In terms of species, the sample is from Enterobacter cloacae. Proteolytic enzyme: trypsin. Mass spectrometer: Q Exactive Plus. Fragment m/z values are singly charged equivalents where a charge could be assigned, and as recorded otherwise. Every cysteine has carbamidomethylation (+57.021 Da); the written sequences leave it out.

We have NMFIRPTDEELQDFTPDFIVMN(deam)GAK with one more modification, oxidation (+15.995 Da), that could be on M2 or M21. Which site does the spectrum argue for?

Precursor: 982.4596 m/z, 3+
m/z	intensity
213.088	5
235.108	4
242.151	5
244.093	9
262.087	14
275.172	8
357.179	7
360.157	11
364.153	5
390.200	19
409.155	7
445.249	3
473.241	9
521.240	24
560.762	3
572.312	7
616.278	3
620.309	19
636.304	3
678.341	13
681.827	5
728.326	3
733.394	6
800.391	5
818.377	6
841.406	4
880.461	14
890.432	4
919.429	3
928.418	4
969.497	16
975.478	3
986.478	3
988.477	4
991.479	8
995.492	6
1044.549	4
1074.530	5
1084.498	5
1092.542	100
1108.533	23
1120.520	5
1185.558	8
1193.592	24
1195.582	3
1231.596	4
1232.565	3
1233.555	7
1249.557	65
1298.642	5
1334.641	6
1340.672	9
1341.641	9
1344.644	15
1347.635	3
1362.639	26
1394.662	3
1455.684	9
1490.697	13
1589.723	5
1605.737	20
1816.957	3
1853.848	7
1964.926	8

For y10 at 1092.542, b10 at 1249.557 and b11 at 1362.639, M2 gives a match and placement on M21 gives none. The site of modification is M2; the peptide is NM(ox)FIRPTDEELQDFTPDFIVMN(deam)GAK.

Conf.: 0.99
Peak labels: 1092.542 y10; 1249.557 b10; 1362.639 b11; 521.240 y5; 1193.592 y11; 1605.737 b13; 390.200 y4; 620.309 y6; 1344.644 b11-18; 262.087 b2; 880.461 y8; 678.341 b5; 1490.697 b12; 360.157 internal PDF; 1455.684 y13; 244.093 internal QD; 473.241 internal PDFI; 1340.672 y12; 1185.558 b10-64; 275.172 y3; 991.479 b8; 572.312 internal PDFIV; 357.179 internal LQD; 409.155 b3; 1853.848 b15; 733.394 y7; 995.492 y9; 1334.641 a11; 242.151 internal LQ; 213.088 internal PD; 1074.530 y10-18; 364.153 internal DFT; 1120.520 b9; 681.827 b11^2; 1298.642 b11-64; 560.762 b9^2; 616.278 b10-18^2